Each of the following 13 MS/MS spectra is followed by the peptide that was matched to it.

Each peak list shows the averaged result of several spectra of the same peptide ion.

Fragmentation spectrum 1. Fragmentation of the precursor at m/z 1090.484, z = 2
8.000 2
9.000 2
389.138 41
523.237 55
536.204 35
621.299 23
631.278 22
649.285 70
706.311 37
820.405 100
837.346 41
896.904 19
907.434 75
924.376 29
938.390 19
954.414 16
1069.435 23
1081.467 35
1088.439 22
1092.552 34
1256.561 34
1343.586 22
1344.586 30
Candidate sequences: {"SWDFLGMSYGESPSLSSSSR": "strong, 90%"}
PTMs: none | Residues the ladder does not order: S1-D3, Y9-E11, P13-L15, S16-R20
Assignments: 389.138 b3, 523.237 y5, 536.204 b4, 621.299 a5, 631.278 b5-H2O, 649.285 b5, 706.311 b6, 820.405 y8, 837.346 b7, 907.434 y9, 924.376 b8, 1069.435 b9-H2O, 1081.467 precursor-H2O++, 1256.561 y12, 1343.586 y13, 1344.586 y13 M+1

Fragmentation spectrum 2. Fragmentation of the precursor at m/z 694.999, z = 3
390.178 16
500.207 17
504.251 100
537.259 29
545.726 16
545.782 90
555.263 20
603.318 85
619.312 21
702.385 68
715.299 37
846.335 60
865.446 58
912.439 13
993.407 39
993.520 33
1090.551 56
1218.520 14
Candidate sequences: {"QSPELC[Carbamidomethyl]MFPQYVVPTMR": "very strong, 99%"}
PTMs: carbamidomethylation on C6 | Residues the ladder does not order: Q1-L5, P9-Q10, P14-R17
Assignments: 390.178 y3-NH3, 500.207 int PELC[Carbamidomethyl], 504.251 y4, 537.259 b5-H2O, 545.782 y9++, 555.263 b5, 603.318 y5, 619.312 y10++, 702.385 y6, 715.299 b6, 846.335 b7, 865.446 y7, 993.407 b8, 1090.551 y9, 1218.520 b10

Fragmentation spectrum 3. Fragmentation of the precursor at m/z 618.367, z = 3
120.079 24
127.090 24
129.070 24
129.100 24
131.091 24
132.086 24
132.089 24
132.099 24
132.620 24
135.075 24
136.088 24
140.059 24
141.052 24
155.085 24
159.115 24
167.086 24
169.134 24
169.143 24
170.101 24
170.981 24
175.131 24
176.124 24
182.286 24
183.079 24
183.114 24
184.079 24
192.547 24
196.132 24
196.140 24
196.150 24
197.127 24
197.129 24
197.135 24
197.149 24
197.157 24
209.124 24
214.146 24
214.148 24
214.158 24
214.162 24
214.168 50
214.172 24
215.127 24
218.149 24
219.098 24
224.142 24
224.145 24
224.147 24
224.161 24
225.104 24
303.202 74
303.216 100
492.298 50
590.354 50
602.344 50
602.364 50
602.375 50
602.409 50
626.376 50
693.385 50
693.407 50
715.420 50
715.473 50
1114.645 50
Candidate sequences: {"QLLLGTIGDQVLALDKR": "strong, 90%"}
PTMs: none | Residues the ladder does not order: Q1-L4, G5-T6, G8-V11, A13-D15, K16-R17
Assignments: 214.158 a2, 224.142 b2-H2O, 303.216 y2, 602.364 y5, 626.376 b6, 693.385 y13++, 715.420 y6, 1114.645 y10

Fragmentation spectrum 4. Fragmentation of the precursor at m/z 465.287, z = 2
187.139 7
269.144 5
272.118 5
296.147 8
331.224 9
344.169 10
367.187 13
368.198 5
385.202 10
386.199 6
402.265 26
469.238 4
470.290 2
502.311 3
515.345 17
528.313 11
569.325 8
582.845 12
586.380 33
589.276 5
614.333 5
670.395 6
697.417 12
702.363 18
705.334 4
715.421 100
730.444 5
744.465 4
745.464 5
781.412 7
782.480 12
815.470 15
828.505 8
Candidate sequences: {"TLEAIALAK": "very strong, 99%"}
PTMs: none | Residues the ladder does not order: L7-K9
Assignments: 187.139 a2, 331.224 y3, 344.169 b3, 385.202 int EAIA, 402.265 y4, 515.345 y5, 586.380 y6, 697.417 y7-H2O, 715.421 y7, 828.505 y8

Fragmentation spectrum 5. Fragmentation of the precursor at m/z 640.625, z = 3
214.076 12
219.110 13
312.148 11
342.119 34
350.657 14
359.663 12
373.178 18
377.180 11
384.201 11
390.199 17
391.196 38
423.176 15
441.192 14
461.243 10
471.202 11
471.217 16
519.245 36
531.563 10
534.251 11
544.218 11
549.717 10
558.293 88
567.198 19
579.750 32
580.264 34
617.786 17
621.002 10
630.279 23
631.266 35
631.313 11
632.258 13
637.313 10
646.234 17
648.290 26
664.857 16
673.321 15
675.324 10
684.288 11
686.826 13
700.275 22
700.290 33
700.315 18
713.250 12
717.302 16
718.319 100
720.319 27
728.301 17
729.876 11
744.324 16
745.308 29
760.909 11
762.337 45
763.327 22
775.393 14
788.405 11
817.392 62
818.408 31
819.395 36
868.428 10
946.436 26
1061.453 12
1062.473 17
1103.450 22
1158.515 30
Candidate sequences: {"QYVQENPDEVC[Carbamidomethyl]PAGWK": "very strong, 99%"}
PTMs: carbamidomethylation on C11 | Residues the ladder does not order: Q1-V3, G14-K16
Assignments: 342.119 int PDE, 359.663 y6++, 373.178 b3-H2O, 390.199 y3, 391.196 b3, 441.192 int PDEV, 461.243 y4, 471.217 int VQEN, 519.245 b4, 558.293 y5, 579.750 y10++, 630.279 b5-H2O, 631.266 b5-NH3, 632.258 b5-NH3 M+1, 648.290 b5, 718.319 y6, 744.324 b6-H2O, 745.308 b6-NH3, 762.337 b6, 763.327 b6 M+1, 817.392 y7, 818.408 y7 M+1, 946.436 y8, 1061.453 y9, 1103.450 b9, 1158.515 y10

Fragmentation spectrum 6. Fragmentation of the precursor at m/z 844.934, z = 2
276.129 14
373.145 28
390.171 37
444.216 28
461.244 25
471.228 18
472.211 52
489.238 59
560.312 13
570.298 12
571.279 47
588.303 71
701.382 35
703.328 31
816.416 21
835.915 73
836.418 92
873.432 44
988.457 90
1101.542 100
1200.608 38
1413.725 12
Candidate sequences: {"QFNVVLN[Deamidated]GLDNLDAR": "very strong, 99%"}
PTMs: deamidation on N7 | Residues the ladder does not order: Q1-F2, N11-R15
Assignments: 276.129 b2, 373.145 b3-NH3, 390.171 b3, 461.244 a4, 471.228 b4-H2O, 472.211 b4-NH3, 489.238 b4, 560.312 a5, 570.298 b5-H2O, 571.279 b5-NH3, 588.303 b5, 701.382 b6, 703.328 y6, 816.416 b7, 835.915 precursor-H2O++, 836.418 precursor-NH3++, 873.432 b8, 988.457 y9, 1101.542 b10, 1200.608 y11, 1413.725 y13

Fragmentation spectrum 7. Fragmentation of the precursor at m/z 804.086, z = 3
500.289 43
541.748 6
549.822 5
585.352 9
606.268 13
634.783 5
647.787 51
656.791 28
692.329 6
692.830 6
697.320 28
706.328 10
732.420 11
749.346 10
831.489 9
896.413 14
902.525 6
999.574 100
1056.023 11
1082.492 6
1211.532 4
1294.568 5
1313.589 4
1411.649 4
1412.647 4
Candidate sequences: {"SPEAHQVFWETVPAVFPVIEK": "very strong, 99%"}
PTMs: none | Residues the ladder does not order: S1-V7, P17-K21
Assignments: 500.289 y9++, 541.748 b9++, 549.822 y10++, 585.352 y5, 606.268 b10++, 647.787 b11-H2O++, 656.791 b11++, 697.320 b12-H2O++, 706.328 b12++, 732.420 y6, 749.346 b7, 831.489 y7, 896.413 b8, 902.525 y8, 999.574 y9, 1082.492 b9, 1211.532 b10, 1294.568 b11-H2O, 1411.649 b12, 1412.647 b12 M+1

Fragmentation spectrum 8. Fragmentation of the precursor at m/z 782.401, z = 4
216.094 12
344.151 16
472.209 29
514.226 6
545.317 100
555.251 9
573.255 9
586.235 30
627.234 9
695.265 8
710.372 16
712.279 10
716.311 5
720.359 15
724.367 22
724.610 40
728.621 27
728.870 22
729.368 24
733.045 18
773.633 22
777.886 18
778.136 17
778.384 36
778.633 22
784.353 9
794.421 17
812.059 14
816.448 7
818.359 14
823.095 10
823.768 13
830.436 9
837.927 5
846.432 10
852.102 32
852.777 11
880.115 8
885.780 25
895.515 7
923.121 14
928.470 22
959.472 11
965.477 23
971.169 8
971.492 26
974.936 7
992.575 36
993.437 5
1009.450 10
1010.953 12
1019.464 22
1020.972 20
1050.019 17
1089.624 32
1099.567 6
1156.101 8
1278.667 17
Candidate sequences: {"SQQQTSSALVVADHSPAN[Deamidated]GSAPPANHLTLVK": "strong, 90%"}
PTMs: deamidation on N18 | Residues the ladder does not order: S1-Q2, S7-A8, L9-H14, P16-A17, N18-A21, A24-K31
Assignments: 216.094 b2, 344.151 b3, 472.209 b4, 545.317 y10++, 555.251 b5-H2O, 573.255 b5, 710.372 y14++, 728.621 y29++++, 728.870 y29++++ M+1, 777.886 precursor-H2O++++, 778.136 precursor-NH3++++, 778.384 precursor-NH3++++ M+1, 778.633 precursor-NH3++++ M+2, 794.421 y16++, 818.359 b8, 823.095 y25+++, 837.927 y17++, 852.102 y26+++, 885.780 y27+++, 895.515 y8, 928.470 y28+++, 971.169 y29+++, 971.492 y29+++ M+1, 974.936 b20-H2O++, 992.575 y9, 1010.953 b21-NH3++, 1019.464 b21++, 1089.624 y10

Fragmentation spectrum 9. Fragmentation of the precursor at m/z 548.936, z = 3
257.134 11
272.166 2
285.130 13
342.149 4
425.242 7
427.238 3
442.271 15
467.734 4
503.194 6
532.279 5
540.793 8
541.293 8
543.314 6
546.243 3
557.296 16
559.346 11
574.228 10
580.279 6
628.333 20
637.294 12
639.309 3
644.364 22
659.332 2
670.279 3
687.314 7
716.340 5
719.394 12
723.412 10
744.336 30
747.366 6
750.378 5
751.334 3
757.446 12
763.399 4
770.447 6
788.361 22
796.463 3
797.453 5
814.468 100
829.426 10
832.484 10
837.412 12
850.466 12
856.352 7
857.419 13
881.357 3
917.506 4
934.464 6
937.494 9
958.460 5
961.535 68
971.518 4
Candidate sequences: {"RGC[Carbamidomethyl]EALGLC[Carbamidomethyl]ADAVPR": "very strong, 99%"}
PTMs: carbamidomethylation on C3 and carbamidomethylation on C9 | Residues the ladder does not order: R1-E4, A12-V13, P14-R15
Assignments: 272.166 y2, 425.242 y4-NH3, 442.271 y4, 503.194 b4, 546.243 a5, 557.296 y5, 574.228 b5, 628.333 y6, 687.314 b6, 716.340 a7, 744.336 b7, 788.361 y7, 829.426 a8, 857.419 b8, 958.460 y9

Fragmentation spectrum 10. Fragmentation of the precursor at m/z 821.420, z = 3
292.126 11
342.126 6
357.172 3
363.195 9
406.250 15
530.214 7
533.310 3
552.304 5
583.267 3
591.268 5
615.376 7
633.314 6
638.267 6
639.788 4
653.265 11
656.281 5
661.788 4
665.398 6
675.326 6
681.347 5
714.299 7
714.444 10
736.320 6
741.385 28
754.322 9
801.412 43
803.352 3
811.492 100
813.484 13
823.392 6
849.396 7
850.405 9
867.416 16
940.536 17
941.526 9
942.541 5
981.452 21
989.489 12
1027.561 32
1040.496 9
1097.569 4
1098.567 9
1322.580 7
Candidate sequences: {"SFGVTDFINPDELSEPVQQVIK": "strong, 90%"}
PTMs: none | Residues the ladder does not order: S1-G3, V4-F7, P10-E12, Q18-K22
Assignments: 292.126 b3, 342.126 int PDE, 406.250 y7++, 552.304 int PVQQV, 615.376 y5, 665.398 int PVQQVI, 714.444 y6, 736.320 b7-H2O, 741.385 y13++, 754.322 b7, 811.492 y7, 849.396 b8-H2O, 867.416 b8, 940.536 y8, 941.526 y8 M+1, 942.541 y8 M+2, 981.452 b9, 1027.561 y9, 1322.580 b12

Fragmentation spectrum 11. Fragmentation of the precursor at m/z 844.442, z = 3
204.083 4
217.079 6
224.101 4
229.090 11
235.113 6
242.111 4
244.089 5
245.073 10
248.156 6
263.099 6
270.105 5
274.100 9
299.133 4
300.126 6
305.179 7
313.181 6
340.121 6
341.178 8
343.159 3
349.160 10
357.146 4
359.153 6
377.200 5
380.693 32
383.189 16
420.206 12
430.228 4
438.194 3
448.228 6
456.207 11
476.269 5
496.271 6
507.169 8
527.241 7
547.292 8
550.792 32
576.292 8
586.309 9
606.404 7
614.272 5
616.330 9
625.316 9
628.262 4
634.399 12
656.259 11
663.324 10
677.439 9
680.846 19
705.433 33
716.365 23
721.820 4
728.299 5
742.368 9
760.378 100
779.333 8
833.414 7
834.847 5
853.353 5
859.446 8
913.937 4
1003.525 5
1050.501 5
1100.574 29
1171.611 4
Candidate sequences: {"RLGPPLAPSGGGGGGEAPGLDLEVETK": "strong, 90%"}
PTMs: none | Residues the ladder does not order: R1-L6, P8-G15, G19-L20, D21-E23, T26-K27
Assignments: 224.101 int PSG-H2O, 229.090 int GGGG, 242.111 int PSG, 244.089 int GGE, 248.156 y2, 299.133 int PSGG, 377.200 y3, 383.189 int PGLD, 476.269 y4, 496.271 int PGLDL, 550.792 y10++, 586.309 y11++, 606.404 a6, 616.330 b15++, 625.316 int PGLDLE, 634.399 b6, 677.439 a7, 680.846 b16++, 705.433 b7, 716.365 b17++, 833.414 y7, 913.937 y20++, 1003.525 y9, 1100.574 y10, 1171.611 y11

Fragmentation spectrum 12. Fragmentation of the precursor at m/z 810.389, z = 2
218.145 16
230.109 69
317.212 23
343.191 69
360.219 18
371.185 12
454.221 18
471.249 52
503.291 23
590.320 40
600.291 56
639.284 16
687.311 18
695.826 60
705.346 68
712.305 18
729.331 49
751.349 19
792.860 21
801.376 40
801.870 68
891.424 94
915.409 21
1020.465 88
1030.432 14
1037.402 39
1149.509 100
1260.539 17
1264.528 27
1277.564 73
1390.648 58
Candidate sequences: {"TQLQEEWDSWVAK": "very strong, 99%"}
PTMs: none | Residues the ladder does not order: T1-Q2, A12-K13
Assignments: 218.145 y2, 230.109 b2, 317.212 y3, 343.191 b3, 371.185 int LQE, 454.221 b4-NH3, 471.249 b4, 503.291 y4, 590.320 y5, 600.291 b5, 639.284 y10++, 687.311 y11-NH3++, 695.826 y11++, 705.346 y6, 712.305 b6-NH3, 729.331 b6, 751.349 y12-NH3++, 801.376 precursor-H2O++, 801.870 precursor-NH3++, 891.424 y7, 915.409 b7, 1020.465 y8, 1030.432 b8, 1149.509 y9, 1260.539 y10-NH3, 1277.564 y10, 1390.648 y11

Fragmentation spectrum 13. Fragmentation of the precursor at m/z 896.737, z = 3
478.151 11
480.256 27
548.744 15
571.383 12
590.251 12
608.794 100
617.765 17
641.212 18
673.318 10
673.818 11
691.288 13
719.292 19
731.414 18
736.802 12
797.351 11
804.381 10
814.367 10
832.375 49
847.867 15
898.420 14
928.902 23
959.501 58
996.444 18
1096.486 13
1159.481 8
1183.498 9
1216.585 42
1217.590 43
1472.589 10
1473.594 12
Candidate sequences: {"TSLAGC[Carbamidomethyl]EIYTSC[Carbamidomethyl]EPC[Carbamidomethyl]PMC[Carbamidomethyl]LGLIR": "strong, 90%"}
PTMs: carbamidomethylation on C6, carbamidomethylation on C12, carbamidomethylation on C15 and carbamidomethylation on C18 | Residues the ladder does not order: T1-C6, Y9-T10, P14-C15, P16-M17, L19-R23
Assignments: 478.151 int TSC[Carbamidomethyl]E, 480.256 y8++, 571.383 y5, 590.251 b6, 608.794 y10++, 673.318 y11++, 673.818 y11++ M+1, 719.292 b7, 731.414 y6, 804.381 a8, 814.367 b8-H2O, 832.375 b8, 928.902 y15++, 959.501 y8, 1096.486 b10, 1183.498 b11, 1216.585 y10, 1217.590 y10 M+1, 1472.589 b13, 1473.594 b13 M+1

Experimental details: The sample originates from Zea mays. How were the ions fragmented? By CID.